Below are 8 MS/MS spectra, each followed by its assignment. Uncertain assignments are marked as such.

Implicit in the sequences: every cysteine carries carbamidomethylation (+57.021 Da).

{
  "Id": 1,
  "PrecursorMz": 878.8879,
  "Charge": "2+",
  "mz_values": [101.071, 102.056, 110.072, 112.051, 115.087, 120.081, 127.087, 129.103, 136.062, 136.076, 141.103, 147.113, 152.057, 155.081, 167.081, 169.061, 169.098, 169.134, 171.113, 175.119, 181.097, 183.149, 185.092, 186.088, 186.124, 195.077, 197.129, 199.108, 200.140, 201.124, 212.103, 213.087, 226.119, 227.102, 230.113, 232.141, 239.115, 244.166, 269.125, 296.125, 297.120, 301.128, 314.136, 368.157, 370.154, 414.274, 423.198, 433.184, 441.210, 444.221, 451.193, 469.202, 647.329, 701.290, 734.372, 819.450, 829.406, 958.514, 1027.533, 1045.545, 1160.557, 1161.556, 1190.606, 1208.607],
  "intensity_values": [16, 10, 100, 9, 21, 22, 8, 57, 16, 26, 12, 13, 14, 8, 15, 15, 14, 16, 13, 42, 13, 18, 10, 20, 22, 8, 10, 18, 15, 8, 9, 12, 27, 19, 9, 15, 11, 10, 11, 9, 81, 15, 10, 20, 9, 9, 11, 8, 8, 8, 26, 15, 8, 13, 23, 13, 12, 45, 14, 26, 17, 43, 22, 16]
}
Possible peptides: {"(ac)-S(ph)TTHYSPTLTNAWR": 0.40, "(ac)-STTHYS(ph)PTLTNAWR": 0.35, "(ac)-STT(ph)HYSPTLTNAWR": 0.15}
Taxon: Neurospora crassa
Fragment matches for the leading candidate: 110.072 is immonium H; 136.076 is immonium Y; 175.119 is y1; 213.087 is b2-H3PO4; 314.136 is b3-H3PO4; 451.193 is b4-H3PO4; 647.329 is y5; 701.290 is b6-H3PO4; 958.514 is y8; 1027.533 is y9-H2O; 1045.545 is y9; 1190.606 is y10-H2O; 1208.607 is y10

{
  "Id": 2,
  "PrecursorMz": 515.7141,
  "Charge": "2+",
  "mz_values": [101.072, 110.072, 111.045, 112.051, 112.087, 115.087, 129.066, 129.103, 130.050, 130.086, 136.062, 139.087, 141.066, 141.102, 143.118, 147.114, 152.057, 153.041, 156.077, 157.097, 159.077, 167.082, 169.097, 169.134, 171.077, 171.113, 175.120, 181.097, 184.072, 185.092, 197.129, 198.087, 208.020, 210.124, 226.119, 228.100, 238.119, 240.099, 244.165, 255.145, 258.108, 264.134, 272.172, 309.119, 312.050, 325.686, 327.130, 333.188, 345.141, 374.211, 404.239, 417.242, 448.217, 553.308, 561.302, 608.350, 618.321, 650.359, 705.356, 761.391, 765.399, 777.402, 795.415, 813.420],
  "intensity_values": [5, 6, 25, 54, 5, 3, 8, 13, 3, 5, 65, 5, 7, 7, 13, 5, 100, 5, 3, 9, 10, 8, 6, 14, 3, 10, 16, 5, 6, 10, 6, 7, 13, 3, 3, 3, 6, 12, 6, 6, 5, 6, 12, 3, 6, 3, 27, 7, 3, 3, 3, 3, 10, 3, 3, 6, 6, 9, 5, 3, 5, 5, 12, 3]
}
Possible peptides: {"TS(ph)GSGLDASR": 0.60, "T(ph)SGSGLDASR": 0.30}
Taxon: Neurospora crassa
Fragment matches for the leading candidate: 112.087 is immonium R-NH3; 171.077 is b2-H3PO4; 175.120 is y1; 228.100 is b3-H3PO4; 333.188 is y3; 448.217 is y4; 561.302 is y5; 618.321 is y6; 705.356 is y7

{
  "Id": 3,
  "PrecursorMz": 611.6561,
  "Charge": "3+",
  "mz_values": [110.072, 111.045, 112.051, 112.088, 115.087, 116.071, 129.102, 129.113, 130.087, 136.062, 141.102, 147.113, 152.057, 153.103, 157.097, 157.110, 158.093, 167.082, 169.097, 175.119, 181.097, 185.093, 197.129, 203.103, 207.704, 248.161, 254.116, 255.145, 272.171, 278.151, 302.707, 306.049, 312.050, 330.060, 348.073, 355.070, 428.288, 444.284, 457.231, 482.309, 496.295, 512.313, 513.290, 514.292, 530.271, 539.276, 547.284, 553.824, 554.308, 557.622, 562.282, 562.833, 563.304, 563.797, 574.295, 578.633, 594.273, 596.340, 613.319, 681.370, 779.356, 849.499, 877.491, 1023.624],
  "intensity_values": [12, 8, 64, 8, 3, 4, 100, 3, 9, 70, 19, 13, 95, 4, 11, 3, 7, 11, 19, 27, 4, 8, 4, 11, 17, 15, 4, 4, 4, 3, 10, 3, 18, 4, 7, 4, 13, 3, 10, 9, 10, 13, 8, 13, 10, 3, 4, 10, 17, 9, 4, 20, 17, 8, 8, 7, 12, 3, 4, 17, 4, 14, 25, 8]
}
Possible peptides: {"APSTGSKT(ph)PPTTAKPALK": 0.50, "APS(ph)TGSKTPPTTAKPALK": 0.20, "APST(ph)GSKTPPTTAKPALK": 0.10, "APSTGS(ph)KTPPTTAKPALK": 0.10}
Taxon: Neurospora crassa
Fragment matches for the leading candidate: 129.102 is y1-H2O; 130.087 is y1-NH3; 141.102 is a2; 147.113 is y1; 169.097 is b2; 428.288 is y4; 512.313 is y10++; 553.824 is y11-H3PO4++; 1023.624 is y10

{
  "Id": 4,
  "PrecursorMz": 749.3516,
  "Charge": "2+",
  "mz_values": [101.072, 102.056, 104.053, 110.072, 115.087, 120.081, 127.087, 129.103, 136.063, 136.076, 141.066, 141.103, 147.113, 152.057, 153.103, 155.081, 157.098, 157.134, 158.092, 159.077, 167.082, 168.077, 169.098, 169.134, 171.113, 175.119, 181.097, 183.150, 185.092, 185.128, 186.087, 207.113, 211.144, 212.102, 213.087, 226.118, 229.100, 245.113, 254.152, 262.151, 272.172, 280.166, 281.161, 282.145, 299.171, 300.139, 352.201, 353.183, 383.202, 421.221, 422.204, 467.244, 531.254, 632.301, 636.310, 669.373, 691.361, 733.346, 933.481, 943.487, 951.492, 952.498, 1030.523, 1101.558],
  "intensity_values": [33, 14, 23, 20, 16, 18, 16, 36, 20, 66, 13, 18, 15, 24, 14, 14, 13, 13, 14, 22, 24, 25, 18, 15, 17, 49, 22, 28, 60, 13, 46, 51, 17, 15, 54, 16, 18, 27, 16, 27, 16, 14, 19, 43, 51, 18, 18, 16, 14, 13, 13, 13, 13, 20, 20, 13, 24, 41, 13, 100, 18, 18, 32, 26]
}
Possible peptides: {"QGLASPITTAES(ph)SR": 0.85, "QGLASPITTAESS(ph)R": 0.10}
Explained intensity: 37%
Bond coverage: 4 of 13
Taxon: Neurospora crassa
Fragment matches for the leading candidate: 101.072 is a1; 102.056 is immonium E; 158.092 is a2; 168.077 is b2-H2O; 175.119 is y1; 186.087 is b2; 262.151 is y2; 281.161 is b3-H2O; 282.145 is b3-NH3; 299.171 is b3; 352.201 is b4-H2O; 353.183 is b4-NH3; 531.254 is y5-H3PO4; 632.301 is y6-H3PO4; 733.346 is y7-H3PO4; 943.487 is y9-H3PO4; 1030.523 is y10-H3PO4; 1101.558 is y11-H3PO4

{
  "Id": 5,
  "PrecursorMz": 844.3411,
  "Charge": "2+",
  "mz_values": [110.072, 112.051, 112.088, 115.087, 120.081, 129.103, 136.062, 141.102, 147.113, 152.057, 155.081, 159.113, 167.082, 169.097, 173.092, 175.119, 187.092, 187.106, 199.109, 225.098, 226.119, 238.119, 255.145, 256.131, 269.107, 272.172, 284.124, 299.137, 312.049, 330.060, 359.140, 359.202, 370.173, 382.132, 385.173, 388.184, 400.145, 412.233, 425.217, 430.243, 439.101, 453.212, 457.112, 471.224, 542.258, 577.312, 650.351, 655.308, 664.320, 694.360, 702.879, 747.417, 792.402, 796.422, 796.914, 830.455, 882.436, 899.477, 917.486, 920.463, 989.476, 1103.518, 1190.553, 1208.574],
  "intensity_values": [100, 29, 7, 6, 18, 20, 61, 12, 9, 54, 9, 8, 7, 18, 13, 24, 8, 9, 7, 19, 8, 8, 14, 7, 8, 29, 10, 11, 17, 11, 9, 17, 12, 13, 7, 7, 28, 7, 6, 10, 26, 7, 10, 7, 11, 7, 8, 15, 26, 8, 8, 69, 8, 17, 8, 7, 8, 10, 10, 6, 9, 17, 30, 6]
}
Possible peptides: {"MMHSNS(ph)QQSFASPR": 0.95}
Explained intensity: 39%
Bond coverage: 8 of 13
Taxon: Neurospora crassa
Fragment matches: 110.072 is immonium H; 112.088 is immonium R-NH3; 120.081 is immonium F; 175.119 is y1; 238.119 is internal ASP-H2O; 255.145 is y2-NH3; 256.131 is internal ASP; 272.172 is y2; 359.202 is y3; 382.132 is b3-H2O; 388.184 is y7-NH3++; 400.145 is b3; 412.233 is y4-H2O; 430.243 is y4; 577.312 is y5; 664.320 is y12-H3PO4++; 792.402 is y7; 920.463 is y8; 989.476 is y9-H3PO4; 1103.518 is y10-H3PO4; 1190.553 is y11-H3PO4

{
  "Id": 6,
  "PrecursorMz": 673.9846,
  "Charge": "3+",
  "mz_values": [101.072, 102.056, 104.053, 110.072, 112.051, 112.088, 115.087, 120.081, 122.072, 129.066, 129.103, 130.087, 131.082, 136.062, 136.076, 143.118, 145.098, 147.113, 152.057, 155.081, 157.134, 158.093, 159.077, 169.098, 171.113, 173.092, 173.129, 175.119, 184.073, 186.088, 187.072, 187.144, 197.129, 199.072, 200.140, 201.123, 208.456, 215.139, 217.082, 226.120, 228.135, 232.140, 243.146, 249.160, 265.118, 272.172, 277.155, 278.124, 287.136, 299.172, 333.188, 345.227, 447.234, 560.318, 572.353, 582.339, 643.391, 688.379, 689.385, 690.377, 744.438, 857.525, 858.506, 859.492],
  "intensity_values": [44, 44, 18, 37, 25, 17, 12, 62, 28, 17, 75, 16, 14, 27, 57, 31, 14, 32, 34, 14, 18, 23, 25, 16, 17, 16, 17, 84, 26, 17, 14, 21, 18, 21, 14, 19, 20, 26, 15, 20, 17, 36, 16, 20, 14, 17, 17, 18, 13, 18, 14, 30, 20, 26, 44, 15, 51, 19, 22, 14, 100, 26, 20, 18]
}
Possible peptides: {"NKS(ph)YDTSSEAITANIIGR": 0.25, "NKSYDTSS(ph)EAITANIIGR": 0.20, "NKSYDT(ph)SSEAITANIIGR": 0.15, "NKSYDTS(ph)SEAITANIIGR": 0.15}
Fragment matches for the leading candidate: 102.056 is immonium E; 112.088 is immonium R-NH3; 136.076 is immonium Y; 158.093 is y1-NH3; 175.119 is y1; 226.120 is b2-NH3; 232.140 is y2; 243.146 is b2; 287.136 is internal TAN; 299.172 is internal ANI; 345.227 is y3; 572.353 is y5; 643.391 is y6; 744.438 is y7; 857.525 is y8

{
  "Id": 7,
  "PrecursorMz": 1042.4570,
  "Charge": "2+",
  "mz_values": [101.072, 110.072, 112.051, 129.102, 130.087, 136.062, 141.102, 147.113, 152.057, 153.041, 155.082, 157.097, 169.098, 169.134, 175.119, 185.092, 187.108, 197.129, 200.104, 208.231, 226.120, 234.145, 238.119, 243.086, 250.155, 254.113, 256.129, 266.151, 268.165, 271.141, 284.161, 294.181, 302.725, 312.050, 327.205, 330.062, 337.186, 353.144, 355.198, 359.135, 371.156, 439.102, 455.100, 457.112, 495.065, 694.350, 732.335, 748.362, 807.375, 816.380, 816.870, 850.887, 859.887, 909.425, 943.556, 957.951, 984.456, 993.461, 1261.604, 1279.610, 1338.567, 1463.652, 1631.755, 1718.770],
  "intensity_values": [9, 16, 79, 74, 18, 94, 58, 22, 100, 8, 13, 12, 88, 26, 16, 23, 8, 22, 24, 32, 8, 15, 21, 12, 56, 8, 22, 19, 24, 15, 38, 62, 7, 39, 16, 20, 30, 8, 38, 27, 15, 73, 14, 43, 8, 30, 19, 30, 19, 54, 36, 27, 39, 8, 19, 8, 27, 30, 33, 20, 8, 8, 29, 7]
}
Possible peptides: {"APVSPAS(ph)DGGSSSRPGAGGDFK": 0.70, "APVSPASDGGSSS(ph)RPGAGGDFK": 0.05, "APVSPASDGGSS(ph)SRPGAGGDFK": 0.05}
Taxon: Neurospora crassa
Fragment matches for the leading candidate: 129.102 is y1-H2O; 130.087 is y1-NH3; 141.102 is a2; 147.113 is y1; 169.098 is b2; 226.120 is internal PGA; 238.119 is internal SPA-H2O; 250.155 is b3-H2O; 256.129 is internal SPA; 266.151 is internal PVS-H2O; 268.165 is b3; 284.161 is internal PVS; 294.181 is y2; 327.205 is a4; 337.186 is b4-H2O; 355.198 is b4; 748.362 is y8; 816.380 is y18-H3PO4++; 859.887 is y19-H3PO4++; 909.425 is y20-H3PO4++; 957.951 is y21-H3PO4++; 993.461 is parent-H3PO4++; 1261.604 is y14-H2O; 1279.610 is y14; 1463.652 is y16-H3PO4; 1631.755 is y18-H3PO4; 1718.770 is y19-H3PO4

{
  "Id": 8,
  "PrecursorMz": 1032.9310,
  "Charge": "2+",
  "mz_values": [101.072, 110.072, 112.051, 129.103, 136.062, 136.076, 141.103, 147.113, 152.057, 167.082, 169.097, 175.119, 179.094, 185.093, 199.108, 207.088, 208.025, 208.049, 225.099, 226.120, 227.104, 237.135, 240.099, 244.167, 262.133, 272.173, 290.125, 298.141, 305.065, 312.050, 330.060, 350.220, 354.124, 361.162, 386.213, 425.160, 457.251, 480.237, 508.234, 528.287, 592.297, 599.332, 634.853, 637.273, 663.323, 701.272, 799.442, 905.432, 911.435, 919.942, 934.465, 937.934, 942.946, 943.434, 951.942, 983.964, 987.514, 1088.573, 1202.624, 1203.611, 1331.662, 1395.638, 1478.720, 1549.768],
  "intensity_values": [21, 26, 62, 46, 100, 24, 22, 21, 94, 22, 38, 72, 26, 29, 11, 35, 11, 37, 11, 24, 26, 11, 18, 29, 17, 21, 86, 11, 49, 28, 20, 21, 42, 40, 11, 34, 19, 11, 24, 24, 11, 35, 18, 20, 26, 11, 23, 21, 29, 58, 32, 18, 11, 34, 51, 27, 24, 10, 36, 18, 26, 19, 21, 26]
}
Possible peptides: {"S(ph)HM(ox)AFENTSTSIAAAQM(ox)R": 0.90}
Explained intensity: 26%
Bond coverage: 4 of 17
Taxon: Neurospora crassa
Fragment matches: 101.072 is immonium Q; 110.072 is immonium H; 175.119 is y1; 207.088 is b2-H3PO4; 305.065 is b2; 354.124 is b3-H3PO4; 386.213 is y3-CH4SO; 425.160 is b4-H3PO4; 457.251 is y4-CH4SO; 528.287 is y5-CH4SO; 663.323 is y6; 701.272 is b6-H3PO4; 799.442 is y8-CH4SO; 1088.573 is y11-CH4SO; 1331.662 is y13-CH4SO; 1395.638 is y13; 1478.720 is y14-CH4SO; 1549.768 is y15-CH4SO

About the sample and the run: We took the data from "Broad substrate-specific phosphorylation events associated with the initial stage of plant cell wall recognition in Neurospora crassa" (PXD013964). The biological material was derived from Neurospora crassa. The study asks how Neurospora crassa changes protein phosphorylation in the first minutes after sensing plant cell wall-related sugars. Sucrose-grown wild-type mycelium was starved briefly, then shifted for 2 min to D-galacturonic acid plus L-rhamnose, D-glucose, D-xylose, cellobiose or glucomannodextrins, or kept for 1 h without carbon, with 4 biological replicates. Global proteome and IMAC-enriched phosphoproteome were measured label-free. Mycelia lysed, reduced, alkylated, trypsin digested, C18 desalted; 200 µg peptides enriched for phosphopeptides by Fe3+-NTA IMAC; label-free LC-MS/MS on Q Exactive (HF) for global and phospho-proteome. Digestion protease: trypsin.